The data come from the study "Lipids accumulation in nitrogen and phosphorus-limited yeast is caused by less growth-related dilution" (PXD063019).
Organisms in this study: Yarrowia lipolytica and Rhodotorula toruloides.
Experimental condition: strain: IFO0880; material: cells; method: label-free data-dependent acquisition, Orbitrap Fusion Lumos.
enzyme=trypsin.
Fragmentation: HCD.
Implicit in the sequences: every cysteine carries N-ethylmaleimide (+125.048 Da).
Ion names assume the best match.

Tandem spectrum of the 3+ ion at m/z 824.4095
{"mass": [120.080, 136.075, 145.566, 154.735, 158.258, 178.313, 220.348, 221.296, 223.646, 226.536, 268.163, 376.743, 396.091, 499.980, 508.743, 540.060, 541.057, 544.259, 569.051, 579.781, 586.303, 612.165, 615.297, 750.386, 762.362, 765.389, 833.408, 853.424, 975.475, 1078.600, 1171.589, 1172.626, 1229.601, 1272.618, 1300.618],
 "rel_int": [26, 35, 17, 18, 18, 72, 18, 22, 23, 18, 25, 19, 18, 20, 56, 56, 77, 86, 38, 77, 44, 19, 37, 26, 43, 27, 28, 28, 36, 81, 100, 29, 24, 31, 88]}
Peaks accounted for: [(136.075, "immonium Y"), (268.163, "int. APV"), (508.743, "b9^2"), (544.259, "b10^2"), (579.781, "b11^2"), (586.303, "y13^2"), (615.297, "b12^2"), (762.362, "y8"), (833.408, "y9"), (853.424, "b8"), (975.475, "y11"), (1171.589, "y13"), (1229.601, "b12"), (1300.618, "b13")]
Ranked matches:
1. DRLANPDAYAAAAPVAAAGGAAEETK, probability 90%
Modifications: none
Chemical formula: C105H167N31O38
Calculated monoisotopic mass: 2470.2088 Da
Share of listed intensity explained: 51%
Order not shown by the fragments: D1-A8, P14-V15, G19-K26